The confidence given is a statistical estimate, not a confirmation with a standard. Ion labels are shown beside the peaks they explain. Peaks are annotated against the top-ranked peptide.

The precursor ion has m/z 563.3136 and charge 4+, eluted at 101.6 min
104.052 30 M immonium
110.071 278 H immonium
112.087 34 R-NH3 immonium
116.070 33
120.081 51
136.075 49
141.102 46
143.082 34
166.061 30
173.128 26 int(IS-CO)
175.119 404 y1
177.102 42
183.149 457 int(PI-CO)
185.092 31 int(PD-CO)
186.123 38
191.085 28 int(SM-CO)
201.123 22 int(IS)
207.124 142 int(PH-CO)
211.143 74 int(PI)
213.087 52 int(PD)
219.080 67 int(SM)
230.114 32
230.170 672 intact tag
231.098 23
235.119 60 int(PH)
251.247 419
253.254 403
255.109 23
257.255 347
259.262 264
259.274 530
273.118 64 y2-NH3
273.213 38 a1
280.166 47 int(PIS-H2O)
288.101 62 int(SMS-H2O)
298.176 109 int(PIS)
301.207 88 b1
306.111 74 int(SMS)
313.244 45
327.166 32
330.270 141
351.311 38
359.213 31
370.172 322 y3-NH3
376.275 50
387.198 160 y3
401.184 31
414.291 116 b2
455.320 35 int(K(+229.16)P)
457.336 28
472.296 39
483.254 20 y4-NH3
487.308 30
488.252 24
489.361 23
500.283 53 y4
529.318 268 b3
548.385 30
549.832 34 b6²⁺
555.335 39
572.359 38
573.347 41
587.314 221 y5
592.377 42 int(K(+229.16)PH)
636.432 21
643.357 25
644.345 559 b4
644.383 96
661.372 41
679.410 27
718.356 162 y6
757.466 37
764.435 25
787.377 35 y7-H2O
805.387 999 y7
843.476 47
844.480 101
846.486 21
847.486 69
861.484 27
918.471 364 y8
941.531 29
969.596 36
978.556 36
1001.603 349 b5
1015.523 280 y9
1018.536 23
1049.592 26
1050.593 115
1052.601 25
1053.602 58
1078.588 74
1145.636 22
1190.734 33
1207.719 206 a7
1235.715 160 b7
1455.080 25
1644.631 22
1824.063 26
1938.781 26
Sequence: (+229.16)-ALDDK(+229.16)PHPISMSLPDR
Certainty: 99%
Elemental formula: C93[13C]8H166N24[15N]2O29S
Calculated mass: 2249.2244 Da
Explained intensity: 64%
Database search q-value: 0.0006
Source protein: NAD(P)H oxidase (H2O2-forming) (MGAL_10B003361, A0A8B6EV54)
Position in protein: 191-206
Precursor neutral mass: 2249.225 Da

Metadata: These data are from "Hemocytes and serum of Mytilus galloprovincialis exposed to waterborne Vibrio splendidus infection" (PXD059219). Sample source (organism): Mytilus galloprovincialis. Sample details: run type: fraction series; material: hemocytes; tmt mix: 5 control and 5 Vibrio splendidus infected pools; fraction: high pH fraction 5. The digest was prepared with trypsin. The experiment used LTQ Orbitrap Elite as its mass spectrometer.